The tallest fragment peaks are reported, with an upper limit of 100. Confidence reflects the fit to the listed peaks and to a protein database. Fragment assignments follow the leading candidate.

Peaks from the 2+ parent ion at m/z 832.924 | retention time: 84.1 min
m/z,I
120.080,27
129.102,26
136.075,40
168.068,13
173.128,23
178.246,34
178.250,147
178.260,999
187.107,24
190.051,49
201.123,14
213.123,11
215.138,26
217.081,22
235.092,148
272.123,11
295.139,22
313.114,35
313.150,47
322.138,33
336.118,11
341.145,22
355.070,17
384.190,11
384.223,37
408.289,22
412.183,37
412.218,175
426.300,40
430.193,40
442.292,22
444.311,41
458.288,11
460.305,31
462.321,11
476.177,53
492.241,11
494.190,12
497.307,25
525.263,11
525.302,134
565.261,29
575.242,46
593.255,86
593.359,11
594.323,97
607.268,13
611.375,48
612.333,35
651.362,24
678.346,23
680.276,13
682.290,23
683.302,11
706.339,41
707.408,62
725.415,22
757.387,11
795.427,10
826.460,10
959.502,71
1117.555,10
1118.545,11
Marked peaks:
235.092 y2
959.502 y9
272.123 b3
430.193 b5
593.255 b6
706.339 b7
1117.555 b11
217.081 y2-H2O
341.145 b4-H2O
412.183 b5-H2O
575.242 b6-H2O
565.261 a6
678.346 a7
136.075 Imm-Y
Rank 1: GDVSAYIPTNVISITD 0.90
PTMs: none; Molecular formula: C73H117N17O27; Calculated monoisotopic mass: 1663.8305 Da; Precursor neutral mass: 1663.833 Da; Stretches of unproven order: G1-V3, S4-A5, P8-V11, I12-I14, T15-D16

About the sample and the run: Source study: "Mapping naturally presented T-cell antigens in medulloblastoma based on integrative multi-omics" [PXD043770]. The sample derives from Homo sapiens. Sample conditions: material: brain tumor tissue; clinical group: medulloblastoma; extract: HLA class II immunoprecipitation (Tü39 and L243). There was no protease digestion in this experiment. Acquisition details: instrument Orbitrap Fusion Lumos, fragmentation HCD.